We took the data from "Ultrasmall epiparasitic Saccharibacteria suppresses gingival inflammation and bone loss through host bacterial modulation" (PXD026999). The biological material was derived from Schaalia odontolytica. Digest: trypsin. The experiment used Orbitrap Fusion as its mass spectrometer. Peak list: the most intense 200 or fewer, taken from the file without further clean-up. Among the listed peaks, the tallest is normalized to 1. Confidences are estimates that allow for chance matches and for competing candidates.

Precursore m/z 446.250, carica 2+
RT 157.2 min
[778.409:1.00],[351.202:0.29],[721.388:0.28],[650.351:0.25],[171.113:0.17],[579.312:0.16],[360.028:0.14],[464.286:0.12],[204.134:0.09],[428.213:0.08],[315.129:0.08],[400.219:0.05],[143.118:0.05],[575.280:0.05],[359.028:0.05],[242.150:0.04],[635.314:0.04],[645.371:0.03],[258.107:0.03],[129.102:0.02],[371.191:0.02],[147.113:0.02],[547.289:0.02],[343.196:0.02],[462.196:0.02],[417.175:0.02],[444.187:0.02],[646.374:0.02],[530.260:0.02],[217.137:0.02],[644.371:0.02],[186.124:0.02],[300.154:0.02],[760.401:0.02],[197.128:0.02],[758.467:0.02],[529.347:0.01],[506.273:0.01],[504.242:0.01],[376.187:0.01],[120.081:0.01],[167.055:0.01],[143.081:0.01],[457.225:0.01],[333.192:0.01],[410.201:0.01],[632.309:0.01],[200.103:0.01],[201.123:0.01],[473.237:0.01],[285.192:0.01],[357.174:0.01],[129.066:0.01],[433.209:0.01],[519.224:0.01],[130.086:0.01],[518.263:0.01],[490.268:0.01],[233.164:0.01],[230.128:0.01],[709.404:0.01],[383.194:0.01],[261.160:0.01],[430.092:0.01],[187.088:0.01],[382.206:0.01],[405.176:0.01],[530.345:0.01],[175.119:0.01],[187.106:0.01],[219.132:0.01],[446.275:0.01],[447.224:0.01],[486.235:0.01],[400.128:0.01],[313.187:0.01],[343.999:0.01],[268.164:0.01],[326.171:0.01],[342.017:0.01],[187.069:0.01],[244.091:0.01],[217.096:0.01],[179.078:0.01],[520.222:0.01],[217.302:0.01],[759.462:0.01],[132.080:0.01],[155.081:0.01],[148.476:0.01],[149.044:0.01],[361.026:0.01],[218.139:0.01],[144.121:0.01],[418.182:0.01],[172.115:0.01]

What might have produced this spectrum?
LGAADIFGK, near certain

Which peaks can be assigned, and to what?
120.08 immonium F | 129.07 internal GA | 129.10 y1-H2O | 130.09 y1-NH3 | 143.08 internal AA | 143.12 a2 | 144.12 a2 isotope | 147.11 y1 | 171.11 b2 | 172.12 b2 isotope | 186.12 y2-H2O | 187.11 y2-NH3 | 200.10 internal GAA | 204.13 y2 | 233.16 internal IF-CO | 242.15 b3 | 258.11 internal AAD | 261.16 internal IF | 285.19 a4 | 300.15 internal ADI | 313.19 b4 | 315.13 internal GAAD | 333.19 y3-H2O | 351.20 y3 | 371.19 internal AADI | 376.19 internal DIF | 400.22 a5 | 410.20 b5-H2O | 428.21 b5 | 433.21 internal DIFG | 446.28 y4-H2O | 447.22 internal ADIF | 464.29 y4 | 579.31 y5 | 650.35 y6 | 721.39 y7 | 760.40 y8-H2O | 778.41 y8